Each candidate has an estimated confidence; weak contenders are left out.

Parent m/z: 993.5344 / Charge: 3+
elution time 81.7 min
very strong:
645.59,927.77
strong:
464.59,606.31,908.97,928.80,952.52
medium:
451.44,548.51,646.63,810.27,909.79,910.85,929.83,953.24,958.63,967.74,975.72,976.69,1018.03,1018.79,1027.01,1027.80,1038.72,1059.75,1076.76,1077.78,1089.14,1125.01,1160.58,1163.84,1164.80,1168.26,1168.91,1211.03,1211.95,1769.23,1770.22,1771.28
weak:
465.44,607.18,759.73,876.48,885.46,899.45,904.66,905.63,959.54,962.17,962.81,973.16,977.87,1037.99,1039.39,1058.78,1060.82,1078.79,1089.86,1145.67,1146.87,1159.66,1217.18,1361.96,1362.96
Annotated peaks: 451.44 (y1) | 464.59 (y6++) | 548.51 (y2) | 606.31 (y9++) | 645.59 (y3) | 646.63 (y3 13C) | 759.73 (y4) | 904.66 (b9) | 905.63 (b9 13C) | 908.97 (y15++) | 927.77 (y6) | 928.80 (y6 13C) | 952.52 (y16++) | 975.72 (b10) | 1027.01 (b21++ or y7) | 1058.78 (b11-H2O) | 1076.76 (b11) | 1077.78 (b11 13C) | 1145.67 (b12-H2O) | 1146.87 (b12-H2O 13C) | 1159.66 (y21++) | 1163.84 (b12) | 1211.03 (y9) | 1211.95 (y9 13C) | 1361.96 (b14) | 1769.23 (b18)
Proposed sequence: YDIPATAATATSPTPNPVPSVPANPPK[+304.2071] (99%)
Mods: a TMTpro tag on K27
Precursor mass error: +3.1 ppm
Measured neutral mass: 2977.581 Da
Order not shown by the fragments: Y1-T6, A7-T9, P13-T14, P15-V18, P19-V21, P22-A23

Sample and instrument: Sample origin: Homo sapiens. Conditions of this sample: strain: Ramos; material: cells. Cleavage enzyme: trypsin. Fragmentation: CID. The fragment scans are low resolution (about ±0.5 m/z).